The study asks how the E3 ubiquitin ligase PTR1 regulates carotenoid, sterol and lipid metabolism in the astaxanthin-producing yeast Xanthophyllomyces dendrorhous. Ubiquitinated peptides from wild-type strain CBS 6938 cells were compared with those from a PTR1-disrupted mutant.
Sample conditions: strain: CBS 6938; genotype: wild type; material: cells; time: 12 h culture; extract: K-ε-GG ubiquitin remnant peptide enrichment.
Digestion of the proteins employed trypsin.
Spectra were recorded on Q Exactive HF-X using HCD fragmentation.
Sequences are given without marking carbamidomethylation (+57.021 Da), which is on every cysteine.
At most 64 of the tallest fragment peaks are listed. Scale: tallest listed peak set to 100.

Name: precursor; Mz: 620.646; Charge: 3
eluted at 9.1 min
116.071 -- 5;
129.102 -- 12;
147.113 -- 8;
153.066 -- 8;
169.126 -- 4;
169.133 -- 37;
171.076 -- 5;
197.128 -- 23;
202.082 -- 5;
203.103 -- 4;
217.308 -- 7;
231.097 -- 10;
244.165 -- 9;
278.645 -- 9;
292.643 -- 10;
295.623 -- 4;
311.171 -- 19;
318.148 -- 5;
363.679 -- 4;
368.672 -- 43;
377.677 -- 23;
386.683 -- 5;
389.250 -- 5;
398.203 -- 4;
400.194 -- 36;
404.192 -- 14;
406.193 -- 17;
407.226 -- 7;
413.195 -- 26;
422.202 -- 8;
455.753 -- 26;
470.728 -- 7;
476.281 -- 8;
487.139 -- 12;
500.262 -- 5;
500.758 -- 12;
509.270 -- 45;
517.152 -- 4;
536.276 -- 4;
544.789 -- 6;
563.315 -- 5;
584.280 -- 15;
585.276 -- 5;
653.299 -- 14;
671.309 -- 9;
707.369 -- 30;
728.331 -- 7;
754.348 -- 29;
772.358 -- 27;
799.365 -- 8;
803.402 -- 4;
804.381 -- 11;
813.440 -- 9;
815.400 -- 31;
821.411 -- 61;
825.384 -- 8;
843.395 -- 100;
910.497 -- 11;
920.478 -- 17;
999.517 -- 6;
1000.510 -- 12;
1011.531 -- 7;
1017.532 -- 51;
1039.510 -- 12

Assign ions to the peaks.
147.11 y1 | 389.25 y2 | 476.28 y3 | 563.32 y4 | 707.37 y6 | 821.41 y7 | 920.48 y8 | 1017.53 y9 | 509.27 y9++ | 544.79 y10++ | 400.19 b3 | 584.28 b5 | 292.64 b5++ | 671.31 b6 | 772.36 b7 | 386.68 b7++ | 843.40 b8 | 422.20 b8++ | 470.73 b9++ | 1039.51 b10 | 129.10 y1-H2O | 803.40 y7-H2O | 804.38 y7-NH3 | 999.52 y9-H2O | 1000.51 y9-NH3 | 500.26 y9-H2O++ | 500.76 y9-NH3++ | 536.28 y10-NH3++ | 653.30 b6-H2O | 754.35 b7-H2O | 377.68 b7-H2O++ | 825.38 b8-H2O | 413.20 b8-H2O++ | 815.40 a8 | 169.13 PV-CO internal | 197.13 PV internal | 202.08 NS internal | 311.17 PVN internal | 398.20 PVNS internal

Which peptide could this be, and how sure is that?
RQDPSSTAPVNSGSSK[+114.0429]K (very strong, 99%)

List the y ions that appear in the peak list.
y1, y2, y3, y4, y6, y7, y8, y9 and y10.

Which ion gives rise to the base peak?
The peak at m/z 843.395 is assigned to b8, which represents the first 8 residues (RQDPSSTA), charge 1+.

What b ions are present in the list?
b3, b5, b6, b7, b8, b9 and b10.

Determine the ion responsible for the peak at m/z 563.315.
m/z 563.315 is labelled y4, which refers to the last 4 residues (SSKK), charge 1+.